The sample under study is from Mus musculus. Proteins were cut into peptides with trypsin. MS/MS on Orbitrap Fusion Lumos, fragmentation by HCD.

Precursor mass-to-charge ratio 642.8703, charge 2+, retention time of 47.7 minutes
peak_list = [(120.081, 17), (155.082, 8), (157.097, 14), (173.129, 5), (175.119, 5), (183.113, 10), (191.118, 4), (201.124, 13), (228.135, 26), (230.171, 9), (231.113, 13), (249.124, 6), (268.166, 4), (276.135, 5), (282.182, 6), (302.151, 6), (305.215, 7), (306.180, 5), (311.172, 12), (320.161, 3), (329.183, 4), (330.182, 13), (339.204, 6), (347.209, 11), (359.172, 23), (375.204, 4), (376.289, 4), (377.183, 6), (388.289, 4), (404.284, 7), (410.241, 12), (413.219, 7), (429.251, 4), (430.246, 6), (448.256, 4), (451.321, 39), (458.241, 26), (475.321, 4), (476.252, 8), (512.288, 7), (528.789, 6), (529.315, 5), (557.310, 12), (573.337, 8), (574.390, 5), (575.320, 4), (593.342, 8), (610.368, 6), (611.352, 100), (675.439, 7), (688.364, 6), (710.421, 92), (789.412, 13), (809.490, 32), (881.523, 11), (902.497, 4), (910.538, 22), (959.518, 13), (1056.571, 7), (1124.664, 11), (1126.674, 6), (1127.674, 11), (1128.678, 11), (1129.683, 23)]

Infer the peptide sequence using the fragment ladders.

With m/z 642.8703 and charge 2+, the precursor has a neutral mass of 1283.726 Da.

y ladder as read from the C-terminus, with water plus a proton (19.018) as the base:
y1 451.321: +432.303 = K(+304.21)
y2 611.352: +160.031 = C(+57.02)
y3 710.421: +99.069 = V
y4 809.490: +99.069 = V
y5 910.538: +101.048 = T
MH+ minus the last y ion: 374.20 = a gap of unknown composition

Start at 1.007 (a proton) and follow the b series from the N-terminus:
b(n) 157.097: +156.090 = possibly R, or G + V (order not shown)
b(n) 228.135: +71.038 = A
b(n) 375.204: +147.069 = F
b(n) 476.252: +101.048 = T
b(n) 575.320: +99.068 = V
Mass difference, last b ion to MH+ minus H2O: 691.40 = a gap of unknown composition

From these steps alone: <gap 156.090>AFTVVC[Carbamidomethyl]K[TMTpro].

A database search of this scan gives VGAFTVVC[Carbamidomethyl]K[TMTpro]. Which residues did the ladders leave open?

Gap 156.090 -> VG (156.090)
Peptide mass: 1283.723 Da (calculated).

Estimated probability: 99%
Fragment ions:
120.081 Imm-F
157.097 b2
173.129 internal-TV-CO
183.113 internal-TV-H2O
201.124 internal-TV
228.135 b3
231.113 internal-FT-H2O
249.124 internal-FT
276.135 internal-GAF
302.151 internal-AFT-H2O
305.215 intact tag
320.161 internal-AFT
347.209 a4
375.204 b4
377.183 internal-GAFT
448.256 a5
451.321 y1
458.241 b5-H2O
476.252 b5
557.310 b6-H2O
575.320 b6
593.342 y8++
611.352 y2
710.421 y3
809.490 y4
910.538 y5